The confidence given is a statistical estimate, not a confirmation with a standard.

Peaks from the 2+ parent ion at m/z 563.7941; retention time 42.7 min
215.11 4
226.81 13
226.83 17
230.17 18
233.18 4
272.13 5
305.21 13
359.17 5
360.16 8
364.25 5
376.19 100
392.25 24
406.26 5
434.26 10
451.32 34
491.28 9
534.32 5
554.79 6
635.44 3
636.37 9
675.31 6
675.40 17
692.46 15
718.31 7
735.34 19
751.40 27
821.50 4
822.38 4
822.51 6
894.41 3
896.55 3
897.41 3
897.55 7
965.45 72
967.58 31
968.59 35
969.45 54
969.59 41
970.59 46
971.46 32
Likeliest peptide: [TMTpro]-SPFDSGGR
Certainty: 90%
Monoisotopic mass: 1125.5739 Da
Cleavages seen: 3 of 7
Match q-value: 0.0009
Precursor neutral mass: 1125.574 Da
Order not fixed by the main ion series: P2-F3, S5-R8
Matched peaks: 376.19 (y4), 735.34 (y7), 392.25 (b1), 636.37 (b3), 751.40 (b4), 215.11 (y2-NH3), 272.13 (y3-NH3), 359.17 (y4-NH3), 718.31 (y7-NH3), 364.25 (a1), 554.79 (prec-H2O++), 360.16 (internal-PFD), 305.21 (cleaved tag)

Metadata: Enzyme used for proteolysis: trypsin. The mass spectrometer was Orbitrap Fusion Lumos.